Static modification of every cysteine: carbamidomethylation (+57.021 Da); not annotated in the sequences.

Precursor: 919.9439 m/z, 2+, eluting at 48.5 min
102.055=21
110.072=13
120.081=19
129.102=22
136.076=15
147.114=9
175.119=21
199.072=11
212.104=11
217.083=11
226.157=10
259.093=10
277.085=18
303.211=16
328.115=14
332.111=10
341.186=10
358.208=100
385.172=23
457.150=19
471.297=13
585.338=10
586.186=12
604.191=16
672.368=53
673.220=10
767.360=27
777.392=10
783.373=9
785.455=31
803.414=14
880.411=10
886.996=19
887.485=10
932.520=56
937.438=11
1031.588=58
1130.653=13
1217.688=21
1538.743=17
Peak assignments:
- y1 +K, 147.114
- y3 +PN, 358.208
- y4 +L, 471.297
- y5 +N, 585.338
- y6 +S, 672.368
- y7 +I, 785.455
- y8 +F, 932.520
- y9 +V, 1031.588
- y10 +V, 1130.653
- y11 +S, 1217.688
- b2 +ES, 217.083
- y1-H2O, 129.102
- y3-NH3, 341.186
- b2-H2O, 199.072
- b3-H2O, 328.115
- b4-H2O, 457.150
- b5-H2O, 604.191
- a1, 102.055
- internal PN, 212.104
- internal EE, 259.093
- internal EM(ox), 277.085
- Imm-F, 120.081
Candidates, best first: {"ESEEM(ox)SVVFISNLPNK": "99%"}
Molecular formula: C79H127N19O29S
Monoisotopic mass: 1837.8768 Da
Explained intensity: 68%
Cleavages seen: 11 of 15
Neutral mass: 1837.873 Da

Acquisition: Sample origin: Mus musculus. Experimental condition: material: brain lysate; extract: RNA pulldown eluate (biotin elution). The digesting enzyme was trypsin. Measurements were performed with Q Exactive HF as the instrument.